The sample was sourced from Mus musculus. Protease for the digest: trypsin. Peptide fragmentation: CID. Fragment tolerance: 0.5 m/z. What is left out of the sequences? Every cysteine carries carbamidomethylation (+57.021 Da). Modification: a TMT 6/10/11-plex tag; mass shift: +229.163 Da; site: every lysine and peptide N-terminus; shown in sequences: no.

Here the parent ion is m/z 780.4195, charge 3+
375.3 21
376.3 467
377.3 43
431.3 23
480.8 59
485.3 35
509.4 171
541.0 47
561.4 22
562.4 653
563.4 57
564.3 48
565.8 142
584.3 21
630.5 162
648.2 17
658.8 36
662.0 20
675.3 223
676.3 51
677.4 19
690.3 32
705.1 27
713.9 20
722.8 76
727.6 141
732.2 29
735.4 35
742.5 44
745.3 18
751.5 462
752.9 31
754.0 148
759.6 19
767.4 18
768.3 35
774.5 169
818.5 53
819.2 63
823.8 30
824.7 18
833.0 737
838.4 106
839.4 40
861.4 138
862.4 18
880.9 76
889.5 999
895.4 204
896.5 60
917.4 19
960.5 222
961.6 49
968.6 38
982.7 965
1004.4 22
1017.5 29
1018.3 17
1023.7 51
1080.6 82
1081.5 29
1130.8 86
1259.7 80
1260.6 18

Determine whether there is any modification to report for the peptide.
No.

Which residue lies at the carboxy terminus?
Residue: lysine (K).

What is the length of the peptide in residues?
Peptide length = 17 residues.

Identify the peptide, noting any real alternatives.
GYNPAEVGLEGQGYLWK
Match confidence: secure

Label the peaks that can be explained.
376.3: y_1
377.3: y_1 M+1
509.4: b_8²⁺
562.4: y_2
563.4: y_2 M+1
565.8: b_9²⁺
630.5: b_10²⁺
658.8: b_11²⁺
662.0: y_9²⁺
675.3: y_3
676.3: y_3 M+1
690.3: y_10²⁺
722.8: b_12²⁺
732.2: b_5
751.5: b_13²⁺
774.5: p-H2O³⁺
833.0: b_14²⁺
838.4: y_4
839.4: y_4 M+1
861.4: b_6
862.4: b_6 M+1
889.5: b_15²⁺
895.4: y_5
896.5: y_5 M+1
960.5: b_7
961.6: b_7 M+1
982.7: b_16²⁺
1017.5: b_8
1018.3: b_8 M+1
1023.7: y_6
1080.6: y_7
1081.5: y_7 M+1
1259.7: b_10
1260.6: b_10 M+1

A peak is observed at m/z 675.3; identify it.
m/z 675.3 corresponds to y_3, i.e. the last 3 residues (LWK), charge 1+.